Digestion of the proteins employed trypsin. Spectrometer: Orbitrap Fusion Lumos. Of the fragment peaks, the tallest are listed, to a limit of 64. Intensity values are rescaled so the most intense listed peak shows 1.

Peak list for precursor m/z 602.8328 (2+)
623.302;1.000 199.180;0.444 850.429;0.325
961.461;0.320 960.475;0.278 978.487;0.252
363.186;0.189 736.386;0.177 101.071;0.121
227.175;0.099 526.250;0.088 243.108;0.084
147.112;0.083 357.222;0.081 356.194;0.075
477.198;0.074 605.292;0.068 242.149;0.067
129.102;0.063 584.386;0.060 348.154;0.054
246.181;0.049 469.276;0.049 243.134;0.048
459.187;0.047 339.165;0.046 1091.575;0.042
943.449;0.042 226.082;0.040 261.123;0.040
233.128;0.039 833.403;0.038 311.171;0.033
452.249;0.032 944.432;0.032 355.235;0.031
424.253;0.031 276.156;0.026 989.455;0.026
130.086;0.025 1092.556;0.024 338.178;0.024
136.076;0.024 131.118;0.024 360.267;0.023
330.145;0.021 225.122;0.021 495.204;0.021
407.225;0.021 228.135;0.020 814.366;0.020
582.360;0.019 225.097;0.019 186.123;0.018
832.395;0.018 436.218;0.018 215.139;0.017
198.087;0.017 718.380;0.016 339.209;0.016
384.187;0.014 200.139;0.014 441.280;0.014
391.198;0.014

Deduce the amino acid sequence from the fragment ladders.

The precursor appears at m/z 602.8328 with charge 2+; its neutral mass is 1203.651 Da.

y ions: C-terminus first, starting mass water plus a proton (19.018):
y1 147.112: +128.094 = K
y2 276.156: +129.044 = E
y3 363.186: +87.030 = S
y4 526.250: +163.064 = Y
y5 623.302: +97.052 = P
y6 736.386: +113.084 = L/I
y7 850.429: +114.043 = N
y8 978.487: +128.058 = Q
y9 1091.575: +113.088 = L/I
Beyond the last y ion, up to the whole peptide (MH+): 113.08 = L/I

The b series is read from the N-terminus and starts from a proton (1.007):
b2 227.175: +226.168 = tentatively L/I + L/I
b3 355.235: +128.060 = Q
b4 469.276: +114.041 = N
b5 582.360: +113.084 = L/I

Sequence matched: LLQNLPYSEK (theoretical mass 1203.650 Da). The mass differences alone cannot distinguish L from I.

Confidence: 0.99
Peak labels: 101.071: Q immonium, 129.102: y1-H2O, 130.086: y1-NH3, 136.076: Y immonium, 147.112: y1, 199.180: a2, 200.139: internal NL-CO, 227.175: b2, 228.135: internal NL, 233.128: internal PY-CO, 242.149: internal LQ, 243.108: internal QN, 261.123: internal PY, 276.156: y2, 330.145: internal PYS-H2O, 348.154: internal PYS, 355.235: b3, 356.194: internal LQN, 363.186: y3, 441.280: a4, 452.249: b4-NH3, 469.276: b4, 477.198: internal PYSE, 526.250: y4, 582.360: b5, 605.292: y5-H2O, 623.302: y5, 718.380: y6-H2O, 736.386: y6, 833.403: y7-NH3, 850.429: y7, 960.475: y8-H2O, 961.461: y8-NH3, 978.487: y8, 1091.575: y9